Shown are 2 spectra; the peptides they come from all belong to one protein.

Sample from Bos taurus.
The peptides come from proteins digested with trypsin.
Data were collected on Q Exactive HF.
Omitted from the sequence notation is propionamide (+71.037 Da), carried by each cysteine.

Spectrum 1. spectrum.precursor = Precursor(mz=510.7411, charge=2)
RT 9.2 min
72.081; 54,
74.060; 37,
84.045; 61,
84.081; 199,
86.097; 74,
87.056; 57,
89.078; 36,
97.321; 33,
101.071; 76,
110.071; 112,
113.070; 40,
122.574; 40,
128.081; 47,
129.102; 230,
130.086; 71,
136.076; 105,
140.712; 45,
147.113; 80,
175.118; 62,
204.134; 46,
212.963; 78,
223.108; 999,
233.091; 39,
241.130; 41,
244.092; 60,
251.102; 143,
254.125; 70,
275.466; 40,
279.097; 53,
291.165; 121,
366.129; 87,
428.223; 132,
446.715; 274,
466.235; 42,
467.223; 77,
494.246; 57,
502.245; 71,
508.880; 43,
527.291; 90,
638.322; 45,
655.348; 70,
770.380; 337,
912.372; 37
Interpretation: SYDQVHSGK (0.99)
Peak labels:
147.113 → y1
204.134 → y2
291.165 → y3
428.223 → y4
527.291 → y5
655.348 → y6
770.380 → y7
467.223 → y8(2+)
251.102 → b2
366.129 → b3
129.102 → y1-18
130.086 → y1-17
638.322 → y6-17
233.091 → b2-18
223.108 → a2
244.092 → internal-DQ
279.097 → internal-YD
72.081 → V immonium
84.045 → Q-17 immonium
84.081 → K-17 immonium
101.071 → Q immonium
110.071 → H immonium
136.076 → Y immonium

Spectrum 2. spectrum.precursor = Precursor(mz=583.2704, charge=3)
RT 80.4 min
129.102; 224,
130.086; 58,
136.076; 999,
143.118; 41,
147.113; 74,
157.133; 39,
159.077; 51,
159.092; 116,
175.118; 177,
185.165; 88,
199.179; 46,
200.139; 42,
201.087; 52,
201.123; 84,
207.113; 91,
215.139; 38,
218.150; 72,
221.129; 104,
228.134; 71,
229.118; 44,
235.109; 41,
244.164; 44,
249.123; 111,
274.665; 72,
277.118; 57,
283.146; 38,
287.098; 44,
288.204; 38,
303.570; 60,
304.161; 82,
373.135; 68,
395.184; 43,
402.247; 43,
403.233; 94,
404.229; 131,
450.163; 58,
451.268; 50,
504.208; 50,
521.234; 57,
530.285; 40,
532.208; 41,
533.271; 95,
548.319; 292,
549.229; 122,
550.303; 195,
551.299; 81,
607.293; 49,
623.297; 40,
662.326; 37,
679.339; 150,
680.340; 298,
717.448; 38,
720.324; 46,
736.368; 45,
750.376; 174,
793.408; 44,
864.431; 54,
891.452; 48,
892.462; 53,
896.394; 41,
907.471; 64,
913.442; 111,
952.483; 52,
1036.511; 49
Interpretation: YDGNVYENLFEWAK (0.99)
Peak labels:
147.113 → y1
218.150 → y2
404.229 → y3
533.271 → y4
680.340 → y5
907.471 → y7
1036.511 → y8
450.163 → b4
549.229 → b5
129.102 → y1-18
130.086 → y1-17
200.139 → y2-18
201.123 → y2-17
662.326 → y5-18
532.208 → b5-17
521.234 → a5
287.098 → internal-DGN
136.076 → Y immonium
159.092 → W immonium
Further peaks fit a co-eluting peptide: TFVQEDIYAEFVER (3+, m/z 582.62): y1 175.118, b2 249.123, y2 304.161, y3 403.233, y5 679.339, b6 720.324, y6 750.376, y7 913.442

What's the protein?
Peroxisomal acyl-coenzyme A oxidase 1 (ACOX1, Q3SZP5).

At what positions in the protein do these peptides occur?
SYDQVHSGK (438-446), YDGNVYENLFEWAK (624-637).

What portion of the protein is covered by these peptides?
23 out of 660 residues (3%).